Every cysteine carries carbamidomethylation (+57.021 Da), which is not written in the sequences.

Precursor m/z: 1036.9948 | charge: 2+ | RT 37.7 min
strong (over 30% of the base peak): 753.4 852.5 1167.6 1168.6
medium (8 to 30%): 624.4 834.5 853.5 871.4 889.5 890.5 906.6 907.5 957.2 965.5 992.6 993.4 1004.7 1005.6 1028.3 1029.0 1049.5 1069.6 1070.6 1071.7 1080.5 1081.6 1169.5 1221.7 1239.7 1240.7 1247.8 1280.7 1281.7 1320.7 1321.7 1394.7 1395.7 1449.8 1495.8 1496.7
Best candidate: FGMELTNISDIVENSEFK
Chance of being right: 0.99
Other possibilities: none
Formula: C91H141N21O32S | Theoretical neutral mass: 2071.9772 Da | Precursor mass error: -1.0 ppm | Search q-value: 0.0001 | Protein: Aspartate--tRNA ligase (aspS, A0AAC9QTV8)
Peak labels:
624.4,y5
753.4,y6
852.5,y7
965.5,y8
1080.5,y9
1167.6,y10
1280.7,y11
1394.7,y12
1495.8,y13
906.6,b8
1221.7,b11
1320.7,b12
1449.8,b13
834.5,y7-H2O
889.5,b8-NH3
1028.3,precursor-H2O^2
853.5,y7 isotope
890.5,b8-NH3 isotope
907.5,b8 isotope
1081.6,y9 isotope
1168.6,y10 isotope
1281.7,y11 isotope
1321.7,b12 isotope
1395.7,y12 isotope
1496.7,y13 isotope

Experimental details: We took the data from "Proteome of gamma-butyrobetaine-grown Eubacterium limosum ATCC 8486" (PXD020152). This one is from Eubacterium limosum. Sample conditions: strain: ATCC 8486; genome: CP019962.1; material: cells; treatment: gamma-butyrobetaine as growth substrate; dose: 50 mM; medium: defined anaerobic low salt medium. Protease: trypsin. MS instrument: Orbitrap Fusion. MS2 resolution: low (0.5 m/z tolerance).